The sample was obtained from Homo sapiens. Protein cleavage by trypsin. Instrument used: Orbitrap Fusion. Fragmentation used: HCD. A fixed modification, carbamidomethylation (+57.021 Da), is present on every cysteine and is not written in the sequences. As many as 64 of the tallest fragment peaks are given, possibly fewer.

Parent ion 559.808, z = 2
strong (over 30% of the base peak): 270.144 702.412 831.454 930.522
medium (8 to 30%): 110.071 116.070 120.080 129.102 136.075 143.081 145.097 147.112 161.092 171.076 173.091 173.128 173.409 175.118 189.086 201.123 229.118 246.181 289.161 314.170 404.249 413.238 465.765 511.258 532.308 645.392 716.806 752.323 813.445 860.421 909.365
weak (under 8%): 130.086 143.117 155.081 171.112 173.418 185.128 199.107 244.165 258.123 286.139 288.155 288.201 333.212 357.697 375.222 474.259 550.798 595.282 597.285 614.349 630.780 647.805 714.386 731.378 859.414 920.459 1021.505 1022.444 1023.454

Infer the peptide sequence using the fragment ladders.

With m/z 559.808 and charge 2+, the precursor has a neutral mass of 1117.601 Da.

Here is the y series, read from the C-terminus and starting from water plus a proton (19.018):
y1 147.112: +128.094 = K
y2 246.181: +99.069 = V
y3 333.212: +87.031 = S
y4 404.249: +71.037 = A
y5 532.308: +128.059 = Q
y6 645.392: +113.084 = L/I
y7 702.412: +57.020 = G
y8 831.454: +129.042 = E
y9 930.522: +99.068 = V
End of the y ladder to MH+: 188.09 = possibly S + T

b series read N-terminus first; origin at a proton (1.007):
b2 189.086: +188.079 = possibly G + M, or S + T
b3 288.155: +99.069 = V

The steps fix <gap 188.079>VEGLQASVK, where a mass stands for residues that they leave open. L = Leu or Ile.

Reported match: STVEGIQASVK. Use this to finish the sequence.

188.079 = ST (calculated 188.080)
The whole peptide comes to 1117.598 Da, against 1117.601 measured.

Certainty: 99%
Assigned peaks: {"y1-H2O": 129.102, "y1-NH3": 130.086, "int GI-CO": 143.117, "y1": 147.112, "a2": 161.092, "b2-H2O": 171.076, "int GI": 171.112, "int TV-CO": 173.128, "b2": 189.086, "int TV": 201.123, "int VE": 229.118, "y2": 246.181, "b3-H2O": 270.144, "int VEG": 286.139, "b3": 288.155, "y3": 333.212, "y4": 404.249, "y9^2": 465.765, "y5": 532.308, "prec-H2O^2": 550.798, "y6": 645.392, "y7": 702.412, "y8-H2O": 813.445, "y8": 831.454, "y9": 930.522}